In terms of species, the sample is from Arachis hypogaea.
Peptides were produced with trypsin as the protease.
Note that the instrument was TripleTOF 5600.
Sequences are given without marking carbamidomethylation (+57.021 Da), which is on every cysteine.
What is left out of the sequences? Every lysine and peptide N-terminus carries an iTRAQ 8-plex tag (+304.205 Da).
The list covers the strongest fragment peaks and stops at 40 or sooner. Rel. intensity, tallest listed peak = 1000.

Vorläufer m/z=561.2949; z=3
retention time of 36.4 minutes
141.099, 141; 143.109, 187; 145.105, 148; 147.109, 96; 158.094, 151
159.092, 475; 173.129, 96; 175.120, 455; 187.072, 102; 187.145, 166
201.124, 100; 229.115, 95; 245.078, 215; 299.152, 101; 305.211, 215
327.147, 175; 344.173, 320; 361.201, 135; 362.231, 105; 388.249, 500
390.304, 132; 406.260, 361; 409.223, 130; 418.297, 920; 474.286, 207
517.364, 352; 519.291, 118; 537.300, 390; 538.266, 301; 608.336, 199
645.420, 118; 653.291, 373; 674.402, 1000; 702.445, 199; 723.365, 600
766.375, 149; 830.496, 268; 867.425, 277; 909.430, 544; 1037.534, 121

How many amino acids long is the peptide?
Peptide length = 12 residues.

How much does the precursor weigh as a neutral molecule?
The m/z less the proton mass (1.00728), all multiplied by 3, is 1680.863 Da.

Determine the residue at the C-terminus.
Arginine, R.

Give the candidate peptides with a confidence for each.
TMADEGVISLWR
Confidence: high

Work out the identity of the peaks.
158.094 (y1-NH3), 159.092 (imm. W), 173.129 (internal IS-CO), 175.120 (y1), 187.072 (internal AD), 201.124 (internal IS), 245.078 (internal DE), 305.211 (intact tag), 344.173 (y2-NH3), 361.201 (y2), 406.260 (b1), 474.286 (y3), 519.291 (b2-H2O), 537.300 (b2), 608.336 (b3), 674.402 (y5), 723.365 (b4), 830.496 (y7), 909.430 (b6)

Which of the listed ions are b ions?
b1, b2, b3, b4 and b6.